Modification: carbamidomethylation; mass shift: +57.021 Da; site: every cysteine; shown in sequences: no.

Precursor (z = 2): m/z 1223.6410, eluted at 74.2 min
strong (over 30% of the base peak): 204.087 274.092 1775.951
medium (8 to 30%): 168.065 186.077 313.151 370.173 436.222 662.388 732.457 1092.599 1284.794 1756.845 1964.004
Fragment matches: 436.222: y4, 662.388: y6 +LI, 1092.599: y10, 1775.951: y17, 1964.004: y19 +ST, 313.151: int PSQ, 370.173: int GPSQ
Potential peptides:
* LGPSQSTPTGESVISITELISAMK [60%]
Observed mass: 2445.267 Da

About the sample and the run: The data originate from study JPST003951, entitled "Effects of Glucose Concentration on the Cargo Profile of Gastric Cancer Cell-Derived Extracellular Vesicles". Sample organism: Mus musculus. Digested with trypsin. The experiment used Q Exactive as its mass spectrometer.